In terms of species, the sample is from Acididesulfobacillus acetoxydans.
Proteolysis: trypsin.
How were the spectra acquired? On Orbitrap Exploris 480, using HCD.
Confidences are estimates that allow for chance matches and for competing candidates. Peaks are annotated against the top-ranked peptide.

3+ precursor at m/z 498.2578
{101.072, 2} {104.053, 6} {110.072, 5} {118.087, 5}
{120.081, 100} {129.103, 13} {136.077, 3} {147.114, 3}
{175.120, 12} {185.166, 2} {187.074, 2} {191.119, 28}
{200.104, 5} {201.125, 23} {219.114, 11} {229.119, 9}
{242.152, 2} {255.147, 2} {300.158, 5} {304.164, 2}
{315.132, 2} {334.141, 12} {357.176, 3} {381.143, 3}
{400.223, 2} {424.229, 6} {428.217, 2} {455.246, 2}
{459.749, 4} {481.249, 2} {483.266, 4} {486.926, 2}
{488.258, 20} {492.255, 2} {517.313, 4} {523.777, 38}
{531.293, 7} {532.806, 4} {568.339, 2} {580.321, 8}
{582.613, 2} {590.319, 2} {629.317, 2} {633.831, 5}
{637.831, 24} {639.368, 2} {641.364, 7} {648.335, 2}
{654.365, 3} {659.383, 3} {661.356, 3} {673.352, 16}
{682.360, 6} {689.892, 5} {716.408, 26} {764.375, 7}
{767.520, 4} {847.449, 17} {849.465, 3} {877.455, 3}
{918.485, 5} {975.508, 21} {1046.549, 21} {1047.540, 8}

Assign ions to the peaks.
175.120 = y1 +R; 304.164 = y2 +E; 531.293 = y4 +NI; 659.383 = y5 +K; 716.408 = y6 +G; 847.449 = y7 +M; 424.229 = y7^2+; 918.485 = y8 +A; 459.749 = y8^2+; 975.508 = y9 +G; 488.258 = y9^2+; 1046.549 = y10 +A; 523.777 = y10^2+; 580.321 = y11^2+ +I; 637.831 = y12^2+ +D; 673.352 = y13^2+ +A; 219.114 = b2 +FA; 334.141 = b3 +D; 400.223 = y3-17; 629.317 = y12-17^2+; 191.119 = a2; 492.255 = parent-18^3+; 187.074 = int(AD); 200.104 = int(AGA); 201.125 = int(DI-28); 229.119 = int(DI); 242.152 = int(IAG); 300.158 = int(ADI); 357.176 = int(NIE); 104.053 = imm(M); 120.081 = imm(F)

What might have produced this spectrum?
1. FADIAGAMGKNIER | 0.99